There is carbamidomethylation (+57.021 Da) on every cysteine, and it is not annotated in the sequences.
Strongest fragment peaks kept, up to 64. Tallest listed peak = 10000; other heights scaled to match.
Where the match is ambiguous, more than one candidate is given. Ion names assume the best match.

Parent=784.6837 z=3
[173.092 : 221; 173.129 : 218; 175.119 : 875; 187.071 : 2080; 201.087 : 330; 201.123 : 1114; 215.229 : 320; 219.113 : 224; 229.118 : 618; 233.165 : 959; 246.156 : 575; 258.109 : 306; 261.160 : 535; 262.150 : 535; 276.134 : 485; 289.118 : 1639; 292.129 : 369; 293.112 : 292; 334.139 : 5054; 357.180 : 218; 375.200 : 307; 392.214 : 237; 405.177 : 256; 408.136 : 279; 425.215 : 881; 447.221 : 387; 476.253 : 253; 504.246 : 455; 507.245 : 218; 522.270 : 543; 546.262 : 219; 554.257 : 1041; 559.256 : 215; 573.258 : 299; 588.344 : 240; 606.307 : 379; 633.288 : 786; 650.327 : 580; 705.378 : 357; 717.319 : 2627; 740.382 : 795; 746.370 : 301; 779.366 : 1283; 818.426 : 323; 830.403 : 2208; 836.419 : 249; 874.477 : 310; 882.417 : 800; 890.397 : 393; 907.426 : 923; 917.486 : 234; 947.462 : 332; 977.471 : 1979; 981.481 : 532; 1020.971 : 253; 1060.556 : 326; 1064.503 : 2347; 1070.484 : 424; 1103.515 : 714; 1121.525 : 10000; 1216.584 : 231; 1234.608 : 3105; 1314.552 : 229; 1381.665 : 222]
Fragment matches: 175.119 y1 | 246.156 y2 | 375.200 y3 | 522.270 y4 | 650.327 y5 | 779.366 y6 | 907.426 y7 | 1070.484 y8 | 1314.552 y10 | 229.118 b2 | 504.246 b4 | 633.288 b5 | 746.370 b6 | 890.397 y7-NH3 | 201.123 a2 | 476.253 a4
Ranked matches: {"DIFQEIYEDEYQEQFEAR": "firm, 99%"}
Modifications: none; Chemical formula: C105H146N24O38; Calculated mass: 2351.0230 Da; Explained intensity: 17%; Cleavages seen: 13 of 17; Precursor neutral mass: 2351.029 Da; Stretches of unproven order: D1-I2, F3-Q4, Y7-E8, D9-E10
Probably co-isolated: DAFLGSFLYEYSR [z=2] - 187.071 b2 | 262.150 y2 | 334.139 b3 | 425.215 y3 | 447.221 b4 | 554.257 y4 | 717.319 y5 | 830.403 y6 | 977.471 y7 | 1064.503 y8 | 1121.525 y9 | 1234.608 y10

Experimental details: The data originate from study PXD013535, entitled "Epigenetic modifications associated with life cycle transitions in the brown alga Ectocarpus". Material from Ectocarpus siliculosus was analysed. Sample details: strain: Ec32; material: histones from isolated nuclei; extract: acid-extracted histones, SDS-PAGE gel band, protease digest. The protease used was trypsin. Which instrument and fragmentation? Q Exactive HF-X and HCD.